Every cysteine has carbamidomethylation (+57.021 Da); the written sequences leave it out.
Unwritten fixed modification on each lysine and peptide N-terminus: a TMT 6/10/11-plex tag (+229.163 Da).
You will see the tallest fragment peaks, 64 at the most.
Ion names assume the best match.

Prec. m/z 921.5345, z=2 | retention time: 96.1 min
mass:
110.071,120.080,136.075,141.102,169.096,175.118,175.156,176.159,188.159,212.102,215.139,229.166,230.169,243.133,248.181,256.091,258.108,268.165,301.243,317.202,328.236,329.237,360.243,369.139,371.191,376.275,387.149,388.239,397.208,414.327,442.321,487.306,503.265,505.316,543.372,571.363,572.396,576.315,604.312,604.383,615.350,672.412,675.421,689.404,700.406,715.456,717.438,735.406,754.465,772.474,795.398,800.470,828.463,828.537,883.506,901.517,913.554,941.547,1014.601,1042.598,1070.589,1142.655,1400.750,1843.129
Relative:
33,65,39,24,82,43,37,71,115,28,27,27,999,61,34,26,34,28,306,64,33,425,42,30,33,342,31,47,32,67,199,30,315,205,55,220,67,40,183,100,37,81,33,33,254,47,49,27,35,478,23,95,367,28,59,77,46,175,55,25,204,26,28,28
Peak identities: internal PA-CO (141.10) | internal PA (169.10) | internal IE-CO (215.14) | cleaved tag (230.17) | internal IE (243.13) | internal EQ (258.11) | internal PAV (268.17) | a1 (301.24) | b1 (329.24) | internal EEQ-H2O (369.14) | internal EQL (371.19) | y1 (376.28) | internal EEQ (387.15) | internal EPAV (397.21) | a2 (414.33) | b2 (442.32) | y2-H2O (487.31) | y2 (505.32) | a3 (543.37) | b3 (571.36) | y3 (604.38) | a4 (672.41) | y4 (675.42) | b4 (700.41) | y5-H2O (754.47) | y5 (772.47) | a5 (800.47) | b5 (828.46) | y6-H2O (883.51) | y6 (901.52) | a6 (913.55) | b6 (941.55) | y7 (1014.60) | a7 (1042.60) | b7 (1070.59) | y8 (1142.66) | y10 (1400.75)
Best match: VIEEQLEPAVEK
Match confidence: confident
Molecular formula: C77[13C]8H142N16[15N]2O26
Monoisotopic mass: 1841.0552 Da
Mass error: -0.4 ppm
Share of listed intensity explained: 77%
Organism: Homo sapiens

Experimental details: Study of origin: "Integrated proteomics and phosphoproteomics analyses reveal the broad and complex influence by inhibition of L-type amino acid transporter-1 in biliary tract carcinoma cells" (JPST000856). Taxonomy: Homo sapiens. Conditions of this sample: strain: KKU-213; material: biliary tract cancer cells; extract: whole proteome. The peptides come from proteins digested with trypsin. Acquired on Q Exactive.